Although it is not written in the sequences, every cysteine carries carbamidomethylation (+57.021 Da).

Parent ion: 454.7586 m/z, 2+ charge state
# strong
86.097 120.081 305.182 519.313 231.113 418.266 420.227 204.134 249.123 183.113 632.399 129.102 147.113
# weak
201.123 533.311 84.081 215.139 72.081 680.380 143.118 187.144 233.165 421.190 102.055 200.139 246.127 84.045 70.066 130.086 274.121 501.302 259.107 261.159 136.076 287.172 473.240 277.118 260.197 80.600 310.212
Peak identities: 84.045 -> immonium E-H2O, 84.081 -> immonium K-NH3, 86.097 -> immonium L/I, 102.055 -> a1, 120.081 -> immonium F, 129.102 -> y1-H2O, 130.086 -> y1-NH3, 147.113 -> y1, 187.144 -> LT-CO internal, 201.123 -> y4-NH3(2+), 204.134 -> y2, 215.139 -> LT internal, 233.165 -> FL-CO internal, 249.123 -> a2, 259.107 -> b2-H2O, 261.159 -> FL internal, 277.118 -> b2, 287.172 -> y3-H2O, 305.182 -> y3, 418.266 -> y4, 473.240 -> b4-H2O, 501.302 -> y5-H2O, 519.313 -> y5, 632.399 -> y6
Likeliest peptide: EFLTLTGK (confidence 99%)
Chemical formula: C42H69N9O13; Cleavages seen: 6 of 7; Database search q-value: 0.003; From protein: Annexin (G4VI63); Position in protein: 456-463; Protein's organism: Schistosoma mansoni; Neutral mass: 907.503 Da; Order not fixed by the main ion series: E1-F2

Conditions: Sample organism: Schistosoma mansoni. Experimental condition: material: esophageal fragment; time: adult, 45 days after mouse infection. Peptides were generated by digestion with trypsin.